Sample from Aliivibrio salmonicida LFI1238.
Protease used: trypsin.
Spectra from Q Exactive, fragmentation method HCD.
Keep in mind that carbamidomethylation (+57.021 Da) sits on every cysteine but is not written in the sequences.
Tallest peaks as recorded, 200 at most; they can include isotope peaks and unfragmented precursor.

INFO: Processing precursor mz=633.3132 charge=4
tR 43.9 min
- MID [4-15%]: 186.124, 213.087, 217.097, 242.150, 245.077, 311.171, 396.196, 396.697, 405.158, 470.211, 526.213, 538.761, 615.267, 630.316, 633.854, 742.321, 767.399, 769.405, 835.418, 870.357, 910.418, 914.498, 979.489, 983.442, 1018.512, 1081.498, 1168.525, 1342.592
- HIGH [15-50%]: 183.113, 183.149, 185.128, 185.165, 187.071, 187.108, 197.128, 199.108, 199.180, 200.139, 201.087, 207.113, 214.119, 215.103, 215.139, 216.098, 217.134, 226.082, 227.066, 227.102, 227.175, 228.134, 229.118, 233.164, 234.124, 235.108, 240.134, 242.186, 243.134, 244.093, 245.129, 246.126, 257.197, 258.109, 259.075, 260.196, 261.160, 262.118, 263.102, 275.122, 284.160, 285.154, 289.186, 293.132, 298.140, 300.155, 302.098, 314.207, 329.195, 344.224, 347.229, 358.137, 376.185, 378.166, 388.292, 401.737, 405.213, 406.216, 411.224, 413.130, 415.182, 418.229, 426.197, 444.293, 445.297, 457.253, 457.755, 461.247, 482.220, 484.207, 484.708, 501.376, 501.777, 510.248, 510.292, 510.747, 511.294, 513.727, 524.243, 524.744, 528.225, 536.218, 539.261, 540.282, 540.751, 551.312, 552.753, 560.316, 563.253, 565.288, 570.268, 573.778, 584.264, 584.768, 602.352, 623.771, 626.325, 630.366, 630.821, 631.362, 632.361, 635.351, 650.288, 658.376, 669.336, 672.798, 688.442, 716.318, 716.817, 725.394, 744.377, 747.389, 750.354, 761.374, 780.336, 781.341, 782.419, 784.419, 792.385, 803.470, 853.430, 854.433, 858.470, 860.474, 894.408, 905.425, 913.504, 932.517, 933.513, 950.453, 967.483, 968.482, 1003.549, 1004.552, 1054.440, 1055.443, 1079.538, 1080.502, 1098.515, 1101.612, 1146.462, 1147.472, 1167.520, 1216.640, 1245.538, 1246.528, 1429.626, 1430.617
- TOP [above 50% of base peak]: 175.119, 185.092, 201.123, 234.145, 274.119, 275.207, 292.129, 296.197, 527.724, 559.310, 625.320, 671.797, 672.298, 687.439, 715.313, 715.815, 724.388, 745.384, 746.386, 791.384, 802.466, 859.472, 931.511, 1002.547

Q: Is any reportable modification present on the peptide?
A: None.

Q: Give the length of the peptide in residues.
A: 22 amino acid residues.

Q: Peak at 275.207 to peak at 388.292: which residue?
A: Measured gap 113.085 versus residue mass 113.084: a match to leucine or isoleucine (L/I).

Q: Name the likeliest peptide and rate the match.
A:
- SPVNDHPFCLFDVAEDGELLKK: very strong, 99%

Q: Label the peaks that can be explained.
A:
| m/z | ion |
|---|---|
| 275.207 | y2 |
| 388.292 | y3 |
| 501.376 | y4 |
| 687.439 | y6 |
| 344.224 | y6(2+) |
| 802.466 | y7 |
| 401.737 | y7(2+) |
| 931.511 | y8 |
| 311.171 | y8(3+) |
| 1002.547 | y9 |
| 501.777 | y9(2+) |
| 1101.612 | y10 |
| 551.312 | y10(2+) |
| 1216.640 | y11 |
| 185.092 | b2 |
| 284.160 | b3 |
| 650.288 | b6 |
| 894.408 | b8 |
| 1054.440 | b9 |
| 527.724 | b9(2+) |
| 1167.520 | b10 |
| 584.264 | b10(2+) |
| 1429.626 | b12 |
| 715.313 | b12(2+) |
| 257.197 | y2-H2O |
| 913.504 | y8-H2O |
| 457.253 | y8-H2O(2+) |
| 300.155 | internal VAE |
| 302.098 | internal EDG |
| 376.185 | internal LFD |
| 405.158 | internal PFC |
| 415.182 | internal DVAE |
| 426.197 | internal PVND |
| 536.218 | internal CLFD |
| 563.253 | internal PVNDH |
| 780.336 | internal PFCLFD |
| 457.755 | y8-H2O(2+) iso1 |
| 528.225 | b9(2+) iso1 |
| 584.768 | b10(2+) iso1 |
| 688.442 | y6 iso1 |
| 715.815 | b12(2+) iso1 |
| 716.318 | b12(2+) iso2 |
| 716.817 | b12(2+) iso3 |
| 781.341 | internal PFCLFD iso1 |
| 803.470 | y7 iso1 |
| 932.517 | y8 iso1 |
| 933.513 | y8 iso2 |
| 1003.549 | y9 iso1 |
| 1004.552 | y9 iso2 |
| 1055.443 | b9 iso1 |
| 1168.525 | b10 iso1 |
| 1430.617 | b12 iso1 |
Likely also present: GSFLIDADGLVR, 2+, precursor 631.84. Ions: y1 175.119, b3 292.129, b4 405.213, y4 444.293, y7 745.384, y8 858.470